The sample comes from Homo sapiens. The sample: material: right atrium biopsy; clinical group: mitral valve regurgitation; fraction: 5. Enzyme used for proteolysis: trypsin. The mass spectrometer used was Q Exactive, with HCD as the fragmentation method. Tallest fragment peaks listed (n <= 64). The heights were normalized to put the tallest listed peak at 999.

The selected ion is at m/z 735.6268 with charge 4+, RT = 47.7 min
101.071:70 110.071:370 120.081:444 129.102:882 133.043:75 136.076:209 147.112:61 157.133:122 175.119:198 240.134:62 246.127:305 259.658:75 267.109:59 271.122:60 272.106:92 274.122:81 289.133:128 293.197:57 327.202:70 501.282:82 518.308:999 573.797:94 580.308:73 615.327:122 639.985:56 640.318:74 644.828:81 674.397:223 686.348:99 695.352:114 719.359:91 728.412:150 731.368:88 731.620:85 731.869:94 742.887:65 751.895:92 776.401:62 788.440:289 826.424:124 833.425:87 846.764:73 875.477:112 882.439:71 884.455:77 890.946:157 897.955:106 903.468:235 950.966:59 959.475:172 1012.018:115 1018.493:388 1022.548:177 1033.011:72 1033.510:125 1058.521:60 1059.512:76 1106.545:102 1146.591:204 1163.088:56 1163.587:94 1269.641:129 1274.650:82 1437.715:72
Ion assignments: 175.119 [y1 +R], 518.308 [y4 +PFV], 259.658 [y4^2+], 674.397 [y6 +GV], 788.440 [y7 +N], 903.468 [y8 +D], 1018.493 [y9 +D], 1146.591 [y10 +K], 573.797 [y10^2+], 1274.650 [y11 +Q], 1437.715 [y12 +Y], 719.359 [y12^2+], 826.424 [y14^2+ +TL], 890.946 [y15^2+ +E], 959.475 [y16^2+ +H], 639.985 [y16^3+], 1033.011 [y17^2+ +F], 1106.545 [y18^2+ +F], 1163.088 [y19^2+ +I], 1269.641 [y22^2+ +GGV], 846.764 [y22^3+], 884.455 [y23^3+ +I], 289.133 [b2 +KC(cam)], 615.327 [b6], 728.412 [b7 +I], 875.477 [b8 +F], 1022.548 [b9 +F], 580.308 [b10^2+ +H], 644.828 [b11^2+ +E], 695.352 [b12^2+ +T], 751.895 [b13^2+ +L], 833.425 [b14^2+ +Y], 501.282 [y4-NH3], 882.439 [y15-NH3^2+], 950.966 [y16-NH3^2+], 271.122 [b2-H2O], 272.106 [b2-NH3], 686.348 [b12-H2O^2+], 742.887 [b13-H2O^2+], 731.368 [prec-NH3^4+], 246.127 [int(C(cam)I-CO)], 267.109 [int(HE)], 274.122 [int(C(cam)I)], 327.202 [int(IGGV)], 101.071 [imm. Q], 110.071 [imm. H], 120.081 [imm. F], 133.043 [imm. C(cam)], 136.076 [imm. Y], 640.318 [y16^3+ isotope], 731.620 [prec-NH3^4+ isotope], 731.869 [prec-NH3^4+ 2nd isotope], 1033.510 [y17^2+ isotope], 1163.587 [y19^2+ isotope]
Best match: KC(cam)IGGVIFFHETLYQKDDNGVPFVR
Probability: 0.99
Formula: C135H203N35O37S; Bonds covered: 18 of 24; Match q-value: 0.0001; Species: Homo sapiens; Measured neutral mass: 2938.478 Da; Residues whose order the peaks leave open: K1-C2, G4-V6, G20-V21, P22-V24